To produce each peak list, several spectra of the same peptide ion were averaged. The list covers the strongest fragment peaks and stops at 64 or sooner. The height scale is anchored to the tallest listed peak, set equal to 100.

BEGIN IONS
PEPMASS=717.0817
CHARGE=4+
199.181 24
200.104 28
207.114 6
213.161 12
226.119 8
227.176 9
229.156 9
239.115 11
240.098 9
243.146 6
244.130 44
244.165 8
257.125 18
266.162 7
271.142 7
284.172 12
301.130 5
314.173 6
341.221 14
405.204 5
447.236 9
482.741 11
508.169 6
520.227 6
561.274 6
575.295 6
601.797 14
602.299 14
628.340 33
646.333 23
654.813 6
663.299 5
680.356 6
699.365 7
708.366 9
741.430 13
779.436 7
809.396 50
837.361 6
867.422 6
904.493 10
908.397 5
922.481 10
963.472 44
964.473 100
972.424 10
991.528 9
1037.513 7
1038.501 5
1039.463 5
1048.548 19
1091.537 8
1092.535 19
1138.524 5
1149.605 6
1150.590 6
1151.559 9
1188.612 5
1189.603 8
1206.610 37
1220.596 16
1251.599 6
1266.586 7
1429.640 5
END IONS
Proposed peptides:
  GAAAYMEHAHVLGQYDNDIYAQYHK | secure, 99%
Modifications: none; Molecular formula: C128H181N35O39S; Intensity explained: 28%; Bond coverage: 16 of 24; From protein: Hydroxylamine reductase (hcp, P75825); Protein positions: 161-185; Taxon: Escherichia coli; Order taken from the database: G1-A3, Y5-H10, H24-K25
Interpreted peaks: {"809.396": "y_6", "200.104": "b_3", "646.333": "y_5", "284.172": "y_2", "922.481": "y_7", "972.424": "b_18++", "447.236": "y_3", "1151.559": "y_9", "1266.586": "y_10", "266.162": "y_2-H2O", "271.142": "b_4", "1037.513": "y_8", "243.146": "a_4", "520.227": "b_10++", "575.295": "y_4", "508.169": "internal-YDND", "654.813": "b_13++", "1251.599": "b_12", "405.204": "y_6++", "1038.501": "y_8 13C", "1138.524": "b_11", "1429.640": "y_11"}

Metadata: Species sampled: Escherichia coli. Fragmented using HCD.